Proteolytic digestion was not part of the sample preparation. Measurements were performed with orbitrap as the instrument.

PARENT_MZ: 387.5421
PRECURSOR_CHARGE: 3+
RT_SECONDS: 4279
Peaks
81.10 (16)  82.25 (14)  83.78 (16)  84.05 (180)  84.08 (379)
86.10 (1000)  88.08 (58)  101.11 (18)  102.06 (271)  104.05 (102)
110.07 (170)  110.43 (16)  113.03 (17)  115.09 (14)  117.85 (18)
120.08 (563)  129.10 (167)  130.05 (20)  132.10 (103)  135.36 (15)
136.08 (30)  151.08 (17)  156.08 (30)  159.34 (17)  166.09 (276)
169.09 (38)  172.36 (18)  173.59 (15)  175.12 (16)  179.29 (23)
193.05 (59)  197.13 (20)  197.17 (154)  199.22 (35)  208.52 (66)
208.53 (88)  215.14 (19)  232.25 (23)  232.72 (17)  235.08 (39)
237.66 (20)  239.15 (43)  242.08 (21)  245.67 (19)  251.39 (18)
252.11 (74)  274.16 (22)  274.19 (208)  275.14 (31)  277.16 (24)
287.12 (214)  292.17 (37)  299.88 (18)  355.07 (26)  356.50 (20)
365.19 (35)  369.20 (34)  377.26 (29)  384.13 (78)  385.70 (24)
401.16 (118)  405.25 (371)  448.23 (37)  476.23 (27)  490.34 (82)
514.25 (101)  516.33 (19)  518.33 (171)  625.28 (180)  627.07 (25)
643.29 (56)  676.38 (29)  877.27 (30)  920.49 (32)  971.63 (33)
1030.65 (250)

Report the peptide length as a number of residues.
Its length is 9 residues.

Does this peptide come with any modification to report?
Modifications to report: none.

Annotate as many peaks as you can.
imm. E-H2O 84.05, imm. K-NH3 84.08, imm. L/I 86.10, a1 101.11, imm. E 102.06, imm. M 104.05, imm. H 110.07, imm. Y 136.08, internal-NH 252.11, b2-H2O 274.16, b2-NH3 275.14, internal-YI 277.16, y2 287.12, b2 292.17, internal-LNH 365.19, a3 377.26, y3-NH3 384.13, y3 401.16, b3 405.25, a4 490.34, y4 514.25, b4 518.33, y5-H2O 625.28, y5 643.29

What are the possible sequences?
{"KYIIELNHM": "very strong, 99%"}

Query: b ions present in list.
b2, b3 and b4.